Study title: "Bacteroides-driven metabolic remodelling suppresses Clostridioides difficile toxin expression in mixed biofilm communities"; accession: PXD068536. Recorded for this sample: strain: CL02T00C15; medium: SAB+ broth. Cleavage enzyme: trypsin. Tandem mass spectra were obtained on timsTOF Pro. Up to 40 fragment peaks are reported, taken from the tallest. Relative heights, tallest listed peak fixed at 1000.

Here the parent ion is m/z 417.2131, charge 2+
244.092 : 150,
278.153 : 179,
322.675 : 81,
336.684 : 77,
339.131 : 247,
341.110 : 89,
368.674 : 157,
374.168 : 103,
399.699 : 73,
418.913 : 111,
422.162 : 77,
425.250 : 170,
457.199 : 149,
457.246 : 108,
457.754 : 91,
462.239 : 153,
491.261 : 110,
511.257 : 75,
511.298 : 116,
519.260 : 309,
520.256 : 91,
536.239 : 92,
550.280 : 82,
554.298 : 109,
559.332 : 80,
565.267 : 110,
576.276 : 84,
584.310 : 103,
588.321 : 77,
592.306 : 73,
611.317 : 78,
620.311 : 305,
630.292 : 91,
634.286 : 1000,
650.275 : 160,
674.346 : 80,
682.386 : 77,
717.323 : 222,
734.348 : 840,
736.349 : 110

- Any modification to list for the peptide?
  No.

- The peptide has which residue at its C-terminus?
  K = lysine.

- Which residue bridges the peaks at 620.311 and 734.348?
  The peaks are 114.037 apart, matching asparagine (N) with residue mass 114.043.

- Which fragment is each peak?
  m/z 278.153: y2 +MK
m/z 491.261: y4 +NV
m/z 620.311: y5 +E
m/z 734.348: y6 +N
m/z 457.199: b4
m/z 717.323: y6-NH3

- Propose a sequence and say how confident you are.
  1. VNENVMK, probability 0.99

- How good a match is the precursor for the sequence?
  The calculated m/z comes out at 417.2129, for an error of +0.4 ppm.

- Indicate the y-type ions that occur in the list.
  y2, y4, y5 and y6.

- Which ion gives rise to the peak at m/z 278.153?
  m/z 278.153 = y2; the last 2 residues (MK), charge 1+.

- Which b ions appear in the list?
  b4.